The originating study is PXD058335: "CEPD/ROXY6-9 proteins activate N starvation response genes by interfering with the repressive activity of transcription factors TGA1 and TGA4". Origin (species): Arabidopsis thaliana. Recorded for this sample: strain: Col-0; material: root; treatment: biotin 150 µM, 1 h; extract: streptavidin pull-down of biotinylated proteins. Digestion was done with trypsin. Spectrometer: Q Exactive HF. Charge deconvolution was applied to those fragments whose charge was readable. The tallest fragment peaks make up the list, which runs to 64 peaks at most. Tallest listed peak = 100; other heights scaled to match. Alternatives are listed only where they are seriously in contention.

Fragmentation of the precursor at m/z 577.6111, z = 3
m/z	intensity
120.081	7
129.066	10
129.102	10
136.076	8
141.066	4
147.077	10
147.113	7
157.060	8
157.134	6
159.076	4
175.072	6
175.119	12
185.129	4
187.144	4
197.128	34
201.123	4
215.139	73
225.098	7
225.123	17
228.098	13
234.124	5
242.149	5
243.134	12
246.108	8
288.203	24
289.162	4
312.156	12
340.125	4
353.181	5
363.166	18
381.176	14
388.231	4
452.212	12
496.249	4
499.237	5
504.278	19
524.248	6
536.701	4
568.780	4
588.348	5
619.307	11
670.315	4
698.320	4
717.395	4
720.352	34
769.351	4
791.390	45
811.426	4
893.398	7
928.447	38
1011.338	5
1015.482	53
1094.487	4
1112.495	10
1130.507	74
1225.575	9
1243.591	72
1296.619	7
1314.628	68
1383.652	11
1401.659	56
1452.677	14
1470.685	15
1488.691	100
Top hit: ELSSAIDSHATDSELR
How sure: 99%
Modifications: none | Precursor error: -0.2 ppm | Neutral mass: 1729.811 Da | Stretches of unproven order: E1-L2, S13-E14
Fragment annotation:
y14 1488.691
y10 1130.507
a2 215.139
y11 1243.591
y12 1314.628
y13 1401.659
y9 1015.482
y7 791.390
y8 928.447
y6 720.352
y2 288.203
y4 504.278
b2-18 225.123
y14-18 1470.685
int SSA-18 228.098
b2 243.134
b3-18 312.156
y1 175.119
y13-18 1383.652
y5 619.307
y10-18 1112.495
int SS-28 147.077
y11-18 1225.575
int SSA 246.108
int SS-18 157.060
y12-18 1296.619
int SH 225.098
int SS 175.072
int AI-28 157.134
y9-18^2+ 499.237
int SA 159.076
int LS 201.123
int SA-18 141.066
int AI 185.129
int DSH 340.125